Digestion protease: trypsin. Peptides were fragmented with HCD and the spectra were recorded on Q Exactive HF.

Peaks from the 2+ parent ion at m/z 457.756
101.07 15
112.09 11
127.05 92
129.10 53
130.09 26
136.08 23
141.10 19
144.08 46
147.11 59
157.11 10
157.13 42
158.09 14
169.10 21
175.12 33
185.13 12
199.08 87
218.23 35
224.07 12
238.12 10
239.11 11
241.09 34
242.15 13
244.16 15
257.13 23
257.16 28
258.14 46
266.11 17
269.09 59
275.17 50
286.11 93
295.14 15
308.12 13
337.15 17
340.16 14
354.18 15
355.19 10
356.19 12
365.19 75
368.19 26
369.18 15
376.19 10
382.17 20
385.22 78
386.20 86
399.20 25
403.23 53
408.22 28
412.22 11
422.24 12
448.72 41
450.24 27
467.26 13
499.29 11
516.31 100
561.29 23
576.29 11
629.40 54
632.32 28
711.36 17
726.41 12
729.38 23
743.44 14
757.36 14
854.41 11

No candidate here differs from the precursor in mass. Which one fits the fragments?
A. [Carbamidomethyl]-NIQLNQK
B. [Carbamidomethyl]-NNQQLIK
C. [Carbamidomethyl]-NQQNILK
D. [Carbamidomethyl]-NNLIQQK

Candidate D.

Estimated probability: 85%
Annotation: 101.07 Imm-Q | 129.10 y1-H2O | 130.09 y1-NH3 | 144.08 a1 | 147.11 y1 | 257.16 y2-H2O | 258.14 y2-NH3 | 269.09 b2-NH3 | 275.17 y2 | 286.11 b2 | 382.17 b3-NH3 | 385.22 y3-H2O | 386.20 y3-NH3 | 399.20 b3 | 403.23 y3 | 499.29 y4-NH3 | 516.31 y4 | 629.40 y5 | 726.41 y6-NH3 | 743.44 y6